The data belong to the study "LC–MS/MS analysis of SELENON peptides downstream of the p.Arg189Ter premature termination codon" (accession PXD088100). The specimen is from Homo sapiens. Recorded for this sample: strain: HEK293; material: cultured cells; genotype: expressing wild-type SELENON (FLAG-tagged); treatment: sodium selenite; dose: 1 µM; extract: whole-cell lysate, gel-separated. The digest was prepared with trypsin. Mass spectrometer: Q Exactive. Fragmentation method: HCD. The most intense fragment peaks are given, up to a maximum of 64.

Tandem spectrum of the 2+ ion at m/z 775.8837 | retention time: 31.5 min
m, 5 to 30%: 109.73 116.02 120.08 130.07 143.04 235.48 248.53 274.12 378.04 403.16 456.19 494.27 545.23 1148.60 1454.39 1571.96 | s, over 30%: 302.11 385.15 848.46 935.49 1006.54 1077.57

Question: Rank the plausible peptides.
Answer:
1) N[+0.9840]WTAAASPSAVFATR	secure, 98%

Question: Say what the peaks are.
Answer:
- immonium F, 120.08
- a(2), 274.12
- b(2), 302.11
- b(3)-H2O, 385.15
- b(3), 403.16
- b(4)-H2O, 456.19
- y(4), 494.27
- b(5), 545.23
- y(8), 848.46
- y(9), 935.49
- y(10), 1006.54
- y(11), 1077.57
- y(12), 1148.60